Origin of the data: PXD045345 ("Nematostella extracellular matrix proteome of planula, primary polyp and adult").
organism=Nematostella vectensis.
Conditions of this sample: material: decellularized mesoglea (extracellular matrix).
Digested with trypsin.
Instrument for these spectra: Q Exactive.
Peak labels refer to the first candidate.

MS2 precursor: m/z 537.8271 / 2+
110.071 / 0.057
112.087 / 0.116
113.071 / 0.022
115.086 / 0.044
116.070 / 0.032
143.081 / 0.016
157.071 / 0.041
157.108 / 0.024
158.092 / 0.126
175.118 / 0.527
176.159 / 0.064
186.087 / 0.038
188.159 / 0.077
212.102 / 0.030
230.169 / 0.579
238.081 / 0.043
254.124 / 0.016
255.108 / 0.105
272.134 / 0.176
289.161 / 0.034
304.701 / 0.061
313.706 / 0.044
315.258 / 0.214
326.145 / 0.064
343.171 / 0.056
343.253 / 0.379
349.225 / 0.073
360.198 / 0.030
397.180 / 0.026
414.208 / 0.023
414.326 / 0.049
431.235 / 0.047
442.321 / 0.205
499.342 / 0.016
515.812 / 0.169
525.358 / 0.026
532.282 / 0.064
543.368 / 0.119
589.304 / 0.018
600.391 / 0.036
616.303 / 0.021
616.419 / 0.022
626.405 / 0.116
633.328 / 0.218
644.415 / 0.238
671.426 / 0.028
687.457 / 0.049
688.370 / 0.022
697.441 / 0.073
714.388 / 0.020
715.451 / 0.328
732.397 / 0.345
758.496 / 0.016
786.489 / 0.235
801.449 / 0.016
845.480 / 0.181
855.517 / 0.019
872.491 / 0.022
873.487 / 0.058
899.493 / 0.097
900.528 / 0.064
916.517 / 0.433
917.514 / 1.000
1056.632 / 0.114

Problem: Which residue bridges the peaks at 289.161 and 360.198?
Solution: Peak-to-peak difference 71.037; matches alanine (A), residue mass 71.037.

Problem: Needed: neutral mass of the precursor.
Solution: 1073.640 Da, where the mass equals 2 times (m/z − 1.00728).

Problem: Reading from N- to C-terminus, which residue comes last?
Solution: Arginine (R).

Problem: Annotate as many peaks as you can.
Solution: 175.12 (y1+) | 289.16 (y2+) | 360.20 (y3+) | 431.24 (y4+) | 532.28 (y5+) | 633.33 (y6+) | 732.40 (y7+) | 343.25 (b1+) | 442.32 (b2+) | 543.37 (b3+) | 644.42 (b4+) | 715.45 (b5+) | 786.49 (b6+) | 900.53 (b7+) | 157.11 (y1-H2O+) | 158.09 (y1-NH3+) | 272.13 (y2-NH3+) | 343.17 (y3-NH3+) | 414.21 (y4-NH3+) | 616.30 (y6-NH3+) | 714.39 (y7-H2O+) | 525.36 (b3-H2O+) | 626.41 (b4-H2O+) | 697.44 (b5-H2O+) | 315.26 (a1+) | 414.33 (a2+) | 616.42 (a4+) | 687.46 (a5+) | 758.50 (a6+) | 115.09 (AA-CO internal) | 143.08 (AA internal) | 186.09 (AN internal) | 112.09 (imm. R-NH3) | 230.17 (cleaved tag)

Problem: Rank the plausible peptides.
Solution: (+229.16)-LVTTAANR
Confidence in the match: firm
Other contenders: none close